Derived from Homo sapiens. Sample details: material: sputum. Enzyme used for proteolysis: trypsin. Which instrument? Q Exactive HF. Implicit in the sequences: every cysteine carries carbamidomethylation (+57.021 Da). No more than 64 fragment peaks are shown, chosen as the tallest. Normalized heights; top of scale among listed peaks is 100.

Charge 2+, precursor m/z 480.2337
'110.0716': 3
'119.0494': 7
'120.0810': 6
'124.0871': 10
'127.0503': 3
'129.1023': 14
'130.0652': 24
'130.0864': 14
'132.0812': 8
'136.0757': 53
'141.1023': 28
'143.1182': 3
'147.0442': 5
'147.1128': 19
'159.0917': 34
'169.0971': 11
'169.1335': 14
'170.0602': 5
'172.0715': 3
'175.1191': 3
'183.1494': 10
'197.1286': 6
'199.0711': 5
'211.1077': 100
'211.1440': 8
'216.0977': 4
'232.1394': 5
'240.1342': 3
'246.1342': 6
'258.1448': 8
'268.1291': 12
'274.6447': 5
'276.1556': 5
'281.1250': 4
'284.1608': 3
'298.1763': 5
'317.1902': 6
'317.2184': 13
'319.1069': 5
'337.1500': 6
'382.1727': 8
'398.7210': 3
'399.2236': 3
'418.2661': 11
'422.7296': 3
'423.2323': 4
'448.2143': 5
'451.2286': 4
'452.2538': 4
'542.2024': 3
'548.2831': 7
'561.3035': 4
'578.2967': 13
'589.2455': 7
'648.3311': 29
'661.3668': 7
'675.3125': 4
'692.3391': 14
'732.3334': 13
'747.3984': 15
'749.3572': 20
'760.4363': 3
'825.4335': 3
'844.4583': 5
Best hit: IN(-17.03)GNCTGIK
Reliability: 75%
Could also be: something else 25%
Fragment matches:
mz,ion
129.1023,y1-H2O
130.0864,y1-NH3
147.1128,y1
211.1077,b2
240.1342,a3
268.1291,b3
317.2184,y3
319.1069,internal CTG
382.1727,b4
418.2661,y4
542.2024,b5
578.2967,y5
675.3125,y6-NH3
692.3391,y6
732.3334,y7-NH3
749.3572,y7